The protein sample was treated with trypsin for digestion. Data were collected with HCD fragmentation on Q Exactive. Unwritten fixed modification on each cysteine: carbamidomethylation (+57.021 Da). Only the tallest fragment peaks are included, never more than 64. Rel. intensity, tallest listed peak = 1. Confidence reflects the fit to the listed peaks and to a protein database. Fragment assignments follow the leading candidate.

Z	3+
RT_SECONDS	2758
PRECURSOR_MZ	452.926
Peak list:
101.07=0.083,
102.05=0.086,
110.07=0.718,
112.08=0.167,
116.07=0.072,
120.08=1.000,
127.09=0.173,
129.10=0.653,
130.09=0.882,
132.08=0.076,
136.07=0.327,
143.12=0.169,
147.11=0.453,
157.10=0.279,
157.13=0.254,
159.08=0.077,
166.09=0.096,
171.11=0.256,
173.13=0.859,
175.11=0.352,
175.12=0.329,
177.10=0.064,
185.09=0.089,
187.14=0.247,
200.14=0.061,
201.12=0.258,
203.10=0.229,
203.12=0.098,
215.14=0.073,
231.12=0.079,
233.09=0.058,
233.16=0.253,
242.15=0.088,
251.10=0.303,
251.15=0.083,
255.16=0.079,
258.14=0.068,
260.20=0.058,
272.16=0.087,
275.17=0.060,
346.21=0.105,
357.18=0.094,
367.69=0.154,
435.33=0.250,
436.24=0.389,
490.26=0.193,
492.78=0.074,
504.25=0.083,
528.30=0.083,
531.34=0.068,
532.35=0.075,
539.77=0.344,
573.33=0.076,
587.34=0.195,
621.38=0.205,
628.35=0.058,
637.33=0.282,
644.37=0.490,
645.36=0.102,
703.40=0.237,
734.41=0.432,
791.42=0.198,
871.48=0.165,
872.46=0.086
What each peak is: 147.11 -> y1 | 275.17 -> y3 | 346.21 -> y4 | 734.41 -> y7 | 871.48 -> y8 | 436.24 -> y8++ | 492.78 -> y9++ | 528.30 -> y10++ | 203.10 -> b2 | 129.10 -> y1-H2O | 130.09 -> y1-NH3 | 200.14 -> y2-H2O | 201.12 -> y2-NH3 | 258.14 -> y3-NH3 | 185.09 -> b2-H2O | 175.11 -> a2 | 272.16 -> int TVA | 101.07 -> Q immonium | 110.07 -> H immonium | 120.08 -> F immonium
First choice: TTVALHFLQAGAK
Reliability: 0.99
Mods: none
Elemental formula: C62H101N17O17
Intensity explained: 44%
Bonds covered: 8 of 12